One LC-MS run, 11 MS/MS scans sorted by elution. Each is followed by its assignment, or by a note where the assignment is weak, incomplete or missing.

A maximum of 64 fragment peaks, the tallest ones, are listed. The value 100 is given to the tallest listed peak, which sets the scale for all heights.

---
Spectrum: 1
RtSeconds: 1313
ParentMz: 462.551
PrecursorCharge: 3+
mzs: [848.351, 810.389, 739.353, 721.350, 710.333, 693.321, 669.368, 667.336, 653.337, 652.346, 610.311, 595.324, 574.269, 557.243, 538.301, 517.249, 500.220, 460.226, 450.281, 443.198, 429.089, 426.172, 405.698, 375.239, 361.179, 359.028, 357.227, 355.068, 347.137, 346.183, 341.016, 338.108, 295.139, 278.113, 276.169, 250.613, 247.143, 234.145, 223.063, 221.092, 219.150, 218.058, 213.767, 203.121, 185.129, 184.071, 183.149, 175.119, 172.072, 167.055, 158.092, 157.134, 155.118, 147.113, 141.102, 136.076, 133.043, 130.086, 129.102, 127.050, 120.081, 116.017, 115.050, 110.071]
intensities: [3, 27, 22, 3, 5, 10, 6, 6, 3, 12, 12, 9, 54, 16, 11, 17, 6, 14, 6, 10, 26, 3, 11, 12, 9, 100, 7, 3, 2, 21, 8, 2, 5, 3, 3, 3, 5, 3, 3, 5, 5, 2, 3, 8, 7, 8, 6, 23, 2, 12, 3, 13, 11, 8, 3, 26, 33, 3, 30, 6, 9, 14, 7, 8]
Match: unidentified
Measured neutral mass: 1384.631 Da

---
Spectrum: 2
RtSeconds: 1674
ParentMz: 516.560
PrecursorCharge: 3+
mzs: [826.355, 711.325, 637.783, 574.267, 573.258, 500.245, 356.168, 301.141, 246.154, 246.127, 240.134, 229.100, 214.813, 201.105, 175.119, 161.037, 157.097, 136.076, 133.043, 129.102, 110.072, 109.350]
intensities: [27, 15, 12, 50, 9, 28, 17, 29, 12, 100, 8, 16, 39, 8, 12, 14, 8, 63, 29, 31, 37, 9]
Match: C[Carbamidomethyl]IEGYVDHGGNNGR
Chance of being right: 0.90
Other possibilities: none in contention
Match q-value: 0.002
Source protein: Uncharacterized protein (DPMN_153806, A0A9D4FQK8)
Taxon: Dreissena polymorpha
Measured neutral mass: 1546.658 Da
Marked peaks: a2 (246.127); Imm-Y (136.076); y6 (574.267); Imm-H (110.072); a1 (133.043); y8 (826.355); y7++ (356.168); y7 (711.325); y1 (175.119); y12++ (637.783); y11++ (573.258)

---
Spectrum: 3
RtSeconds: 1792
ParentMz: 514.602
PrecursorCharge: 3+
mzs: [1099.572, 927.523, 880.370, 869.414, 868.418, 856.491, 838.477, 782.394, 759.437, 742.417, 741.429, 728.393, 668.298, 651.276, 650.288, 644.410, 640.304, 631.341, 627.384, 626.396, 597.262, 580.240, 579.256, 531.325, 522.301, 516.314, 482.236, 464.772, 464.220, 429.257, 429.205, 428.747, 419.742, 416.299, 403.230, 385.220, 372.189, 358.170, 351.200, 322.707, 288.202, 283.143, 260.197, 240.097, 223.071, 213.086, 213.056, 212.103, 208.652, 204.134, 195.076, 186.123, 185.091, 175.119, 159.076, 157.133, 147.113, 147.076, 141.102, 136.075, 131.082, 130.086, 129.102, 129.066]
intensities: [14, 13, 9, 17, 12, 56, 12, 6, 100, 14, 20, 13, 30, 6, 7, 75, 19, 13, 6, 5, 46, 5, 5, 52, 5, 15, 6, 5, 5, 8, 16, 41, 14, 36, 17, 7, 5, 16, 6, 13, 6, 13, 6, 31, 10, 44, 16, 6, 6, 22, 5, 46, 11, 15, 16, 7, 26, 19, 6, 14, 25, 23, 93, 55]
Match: no peptide assigned
Measured neutral mass: 1540.784 Da

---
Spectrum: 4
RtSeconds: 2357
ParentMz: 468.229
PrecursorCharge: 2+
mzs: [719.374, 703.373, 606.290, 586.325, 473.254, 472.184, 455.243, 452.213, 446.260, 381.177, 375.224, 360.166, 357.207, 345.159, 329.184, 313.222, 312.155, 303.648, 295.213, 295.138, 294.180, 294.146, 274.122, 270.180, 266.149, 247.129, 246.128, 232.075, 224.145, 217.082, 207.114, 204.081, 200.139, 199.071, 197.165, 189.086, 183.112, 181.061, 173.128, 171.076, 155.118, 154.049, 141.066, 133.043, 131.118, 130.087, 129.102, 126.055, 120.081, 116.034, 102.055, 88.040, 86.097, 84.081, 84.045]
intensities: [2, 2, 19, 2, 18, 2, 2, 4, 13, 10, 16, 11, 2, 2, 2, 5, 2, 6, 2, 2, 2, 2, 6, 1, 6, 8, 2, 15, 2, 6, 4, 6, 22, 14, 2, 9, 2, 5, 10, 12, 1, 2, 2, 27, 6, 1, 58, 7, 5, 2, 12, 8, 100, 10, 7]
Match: TDLC[Carbamidomethyl]EAVK
Chance of being right: 0.55
Other possibilities: none in contention
Measured neutral mass: 934.443 Da
Marked peaks: Imm-L/I (86.097); y1-H2O (129.102); Imm-C(cam) (133.043); y5 (606.290); b2-H2O (199.071); y4 (446.260); Imm-E (102.055); Imm-K-NH3 (84.081); a2 (189.086); Imm-D (88.040); Imm-E-H2O (84.045); b2 (217.082); y5++ (303.648); b4-H2O (472.184); b3-H2O (312.155); y6 (719.374); y5-NH3++ (295.138); y1-NH3 (130.087)

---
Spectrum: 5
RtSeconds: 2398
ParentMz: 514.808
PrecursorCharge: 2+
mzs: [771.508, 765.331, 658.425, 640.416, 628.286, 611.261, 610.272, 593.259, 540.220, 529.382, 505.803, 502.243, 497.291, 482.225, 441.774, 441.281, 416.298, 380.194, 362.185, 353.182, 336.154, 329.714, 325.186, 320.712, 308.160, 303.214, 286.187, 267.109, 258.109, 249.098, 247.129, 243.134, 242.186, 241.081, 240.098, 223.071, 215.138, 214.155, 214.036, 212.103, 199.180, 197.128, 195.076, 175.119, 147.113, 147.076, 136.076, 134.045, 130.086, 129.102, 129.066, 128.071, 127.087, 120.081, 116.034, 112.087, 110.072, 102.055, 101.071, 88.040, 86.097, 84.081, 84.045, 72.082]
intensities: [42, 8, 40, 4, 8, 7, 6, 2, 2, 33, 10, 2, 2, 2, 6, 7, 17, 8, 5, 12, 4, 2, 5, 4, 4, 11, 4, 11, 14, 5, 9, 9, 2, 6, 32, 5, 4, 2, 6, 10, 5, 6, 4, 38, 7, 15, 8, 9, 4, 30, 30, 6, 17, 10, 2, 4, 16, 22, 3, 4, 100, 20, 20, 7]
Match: EQLELLKR
Chance of being right: 0.95
Other possibilities: none in contention
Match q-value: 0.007
Source protein: Fibrinogen C-terminal domain-containing protein (DPMN_008971, A0A9D4RXT6)
Taxon: Dreissena polymorpha
Measured neutral mass: 1027.601 Da
Marked peaks: Imm-L/I (86.097); y6 (771.508); y5 (658.425); y1 (175.119); y4 (529.382); b2-H2O (240.098); a1 (102.055); Imm-K-NH3 (84.081); Imm-E-H2O (84.045); y3 (416.298); b2 (258.109); b3-H2O (353.182); y2 (303.214); precursor-H2O++ (505.803); int. LE (243.134); y7-H2O++ (441.281); y7-NH3++ (441.774); b2-NH3 (241.081); int. LE-CO (215.138); Imm-R-NH3 (112.087); y2-NH3 (286.187); y5-H2O++ (320.712); y5-H2O (640.416); Imm-Q (101.071); b4-H2O (482.225); int. LK (242.186); y5++ (329.714)

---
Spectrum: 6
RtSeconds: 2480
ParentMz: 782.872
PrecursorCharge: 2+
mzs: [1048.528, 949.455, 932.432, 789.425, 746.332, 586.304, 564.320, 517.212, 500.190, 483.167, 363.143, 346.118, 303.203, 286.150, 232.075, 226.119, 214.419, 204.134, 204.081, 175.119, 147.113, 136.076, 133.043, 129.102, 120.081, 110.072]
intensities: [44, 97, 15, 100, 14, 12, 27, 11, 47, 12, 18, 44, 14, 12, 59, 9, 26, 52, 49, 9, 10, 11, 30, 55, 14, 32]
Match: none found
Measured neutral mass: 1563.729 Da

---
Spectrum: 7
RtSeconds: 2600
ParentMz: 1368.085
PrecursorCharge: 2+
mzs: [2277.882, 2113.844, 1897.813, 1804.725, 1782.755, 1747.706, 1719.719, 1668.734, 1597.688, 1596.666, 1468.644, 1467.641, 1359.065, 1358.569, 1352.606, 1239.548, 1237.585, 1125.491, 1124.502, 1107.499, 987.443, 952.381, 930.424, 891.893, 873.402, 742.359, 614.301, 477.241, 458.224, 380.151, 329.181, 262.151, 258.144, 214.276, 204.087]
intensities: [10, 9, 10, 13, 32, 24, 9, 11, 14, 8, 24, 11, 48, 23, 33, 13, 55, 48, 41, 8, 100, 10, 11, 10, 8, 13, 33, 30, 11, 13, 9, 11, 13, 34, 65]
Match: no peptide assigned
Measured neutral mass: 2734.155 Da

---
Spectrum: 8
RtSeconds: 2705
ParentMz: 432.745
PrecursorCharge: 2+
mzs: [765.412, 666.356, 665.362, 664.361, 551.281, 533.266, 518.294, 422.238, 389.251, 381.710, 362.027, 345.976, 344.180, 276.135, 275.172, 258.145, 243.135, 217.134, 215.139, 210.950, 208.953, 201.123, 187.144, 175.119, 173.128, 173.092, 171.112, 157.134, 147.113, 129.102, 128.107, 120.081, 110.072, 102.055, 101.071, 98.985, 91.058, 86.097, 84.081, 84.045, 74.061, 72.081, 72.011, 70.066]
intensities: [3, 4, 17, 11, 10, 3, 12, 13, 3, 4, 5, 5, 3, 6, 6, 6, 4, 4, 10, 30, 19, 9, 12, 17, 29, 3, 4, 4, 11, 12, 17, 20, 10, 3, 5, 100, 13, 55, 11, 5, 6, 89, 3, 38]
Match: no reliable match
Measured neutral mass: 863.475 Da

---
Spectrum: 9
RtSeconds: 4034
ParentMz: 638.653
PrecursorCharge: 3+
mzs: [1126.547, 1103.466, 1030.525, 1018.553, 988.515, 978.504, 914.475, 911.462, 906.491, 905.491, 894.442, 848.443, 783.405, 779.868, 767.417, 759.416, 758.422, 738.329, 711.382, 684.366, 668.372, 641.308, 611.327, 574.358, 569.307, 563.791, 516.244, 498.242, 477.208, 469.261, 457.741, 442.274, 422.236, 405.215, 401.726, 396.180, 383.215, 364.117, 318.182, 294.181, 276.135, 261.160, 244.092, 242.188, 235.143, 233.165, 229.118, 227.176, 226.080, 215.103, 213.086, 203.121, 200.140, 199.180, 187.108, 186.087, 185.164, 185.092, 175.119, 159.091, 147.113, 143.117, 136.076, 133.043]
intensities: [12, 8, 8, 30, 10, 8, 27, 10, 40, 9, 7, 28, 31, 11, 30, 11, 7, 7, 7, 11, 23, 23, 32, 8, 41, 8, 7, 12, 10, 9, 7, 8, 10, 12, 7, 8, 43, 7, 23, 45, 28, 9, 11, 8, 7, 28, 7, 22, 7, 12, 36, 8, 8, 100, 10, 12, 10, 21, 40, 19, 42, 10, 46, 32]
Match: unknown
Measured neutral mass: 1912.937 Da

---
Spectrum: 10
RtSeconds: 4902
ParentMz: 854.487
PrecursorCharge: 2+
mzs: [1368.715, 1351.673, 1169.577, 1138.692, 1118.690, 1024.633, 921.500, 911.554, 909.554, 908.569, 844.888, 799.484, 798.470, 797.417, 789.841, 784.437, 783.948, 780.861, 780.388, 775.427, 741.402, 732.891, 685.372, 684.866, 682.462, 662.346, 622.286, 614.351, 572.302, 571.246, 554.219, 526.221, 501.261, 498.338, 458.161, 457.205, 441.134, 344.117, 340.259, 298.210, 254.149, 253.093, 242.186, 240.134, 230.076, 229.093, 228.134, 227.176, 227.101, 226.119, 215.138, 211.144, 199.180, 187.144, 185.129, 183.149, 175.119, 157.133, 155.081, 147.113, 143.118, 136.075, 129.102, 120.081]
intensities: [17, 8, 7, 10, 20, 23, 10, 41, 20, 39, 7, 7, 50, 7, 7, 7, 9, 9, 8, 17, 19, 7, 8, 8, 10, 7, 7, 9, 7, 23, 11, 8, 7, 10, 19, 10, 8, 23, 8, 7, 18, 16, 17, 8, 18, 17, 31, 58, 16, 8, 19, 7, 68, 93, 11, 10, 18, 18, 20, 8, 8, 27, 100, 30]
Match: no reliable match
Measured neutral mass: 1706.959 Da

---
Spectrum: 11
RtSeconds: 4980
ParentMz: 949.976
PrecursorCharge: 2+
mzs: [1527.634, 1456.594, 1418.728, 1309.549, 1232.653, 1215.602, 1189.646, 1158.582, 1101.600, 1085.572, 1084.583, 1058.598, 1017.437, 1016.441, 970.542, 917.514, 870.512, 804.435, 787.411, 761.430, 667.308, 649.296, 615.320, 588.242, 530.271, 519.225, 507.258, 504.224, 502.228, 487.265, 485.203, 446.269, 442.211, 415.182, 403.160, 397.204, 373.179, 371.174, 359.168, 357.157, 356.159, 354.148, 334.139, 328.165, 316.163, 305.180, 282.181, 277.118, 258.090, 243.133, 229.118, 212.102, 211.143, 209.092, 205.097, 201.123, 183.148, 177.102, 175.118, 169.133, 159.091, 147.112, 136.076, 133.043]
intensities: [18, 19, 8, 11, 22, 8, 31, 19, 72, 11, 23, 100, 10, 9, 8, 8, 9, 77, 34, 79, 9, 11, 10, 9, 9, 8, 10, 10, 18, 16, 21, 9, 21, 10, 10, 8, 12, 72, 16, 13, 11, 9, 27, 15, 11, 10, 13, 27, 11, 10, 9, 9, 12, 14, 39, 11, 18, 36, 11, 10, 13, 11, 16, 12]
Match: none found
Measured neutral mass: 1897.937 Da

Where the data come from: Taxon: Dreissena polymorpha. The study looks for immune proteins of the zebra mussel Dreissena polymorpha by exposing pooled hemolymph ex vivo for 4 h to the protozoan Cryptosporidium parvum or to RNA poly I:C (a virus mimic), against unexposed controls. Hemocytes and plasma were analysed separately by label-free shotgun proteomics, with five replicates per condition and compartment. For digestion, trypsin was used. The data come from Q Exactive HF.